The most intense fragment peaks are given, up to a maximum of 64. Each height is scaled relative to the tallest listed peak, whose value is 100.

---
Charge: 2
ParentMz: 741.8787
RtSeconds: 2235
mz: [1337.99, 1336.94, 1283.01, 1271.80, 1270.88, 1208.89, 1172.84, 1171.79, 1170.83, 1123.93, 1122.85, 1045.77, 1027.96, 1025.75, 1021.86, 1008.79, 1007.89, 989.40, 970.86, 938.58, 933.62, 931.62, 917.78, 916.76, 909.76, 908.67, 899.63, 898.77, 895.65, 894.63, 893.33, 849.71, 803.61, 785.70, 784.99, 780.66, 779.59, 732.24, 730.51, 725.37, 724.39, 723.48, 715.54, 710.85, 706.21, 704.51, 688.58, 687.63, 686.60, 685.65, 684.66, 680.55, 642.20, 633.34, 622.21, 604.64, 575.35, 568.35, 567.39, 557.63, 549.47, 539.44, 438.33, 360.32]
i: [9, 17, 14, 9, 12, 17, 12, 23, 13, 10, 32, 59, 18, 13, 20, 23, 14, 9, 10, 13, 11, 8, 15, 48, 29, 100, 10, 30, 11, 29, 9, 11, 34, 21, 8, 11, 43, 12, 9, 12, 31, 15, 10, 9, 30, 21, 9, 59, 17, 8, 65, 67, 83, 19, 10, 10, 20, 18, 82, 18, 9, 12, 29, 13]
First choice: SLC[Carbamidomethyl]TLEVIEYQK (99%)
Modified residues: carbamidomethylation on C3
Molecular formula: C65H107N15O22S
Explained intensity: 56%
Bond coverage: 10 of 11
Neutral mass: 1481.743 Da
Matched peaks:
- 438.33: y3+
- 549.47: y4-H2O+
- 567.39: y4+
- 568.35: y4+ M+1
- 575.35: b5+
- 642.20: y10++
- 680.55: y5+
- 686.60: b6-H2O+
- 704.51: b6+
- 779.59: y6+
- 780.66: y6+ M+1
- 785.70: b7-H2O+
- 803.61: b7+
- 908.67: y7+
- 909.76: y7+ M+1
- 916.76: b8+
- 917.78: b8+ M+1
- 1021.86: y8+
- 1045.77: b9+
- 1122.85: y9+
- 1123.93: y9+ M+1
- 1208.89: b10+
- 1283.01: y10+
- 1336.94: b11+
- 1337.99: b11+ M+1

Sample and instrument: Species in the dataset: Mycoplasmoides genitalium G37 and Mycoplasma mycoides subsp. capri str. GM12. Conditions of this sample: strain: JCVI-Syn3A; material: membrane-enriched cell fraction; genotype: synthetic minimal genome; medium: SP4 medium with 3 mg/mL maltose; time: stationary phase; extract: trypsin/Lys-C digest, C18 cleanup. The proteins had been digested by trypsin. MS used: LTQ Orbitrap Velos Pro. The fragment scans are low resolution (about ±0.5 m/z).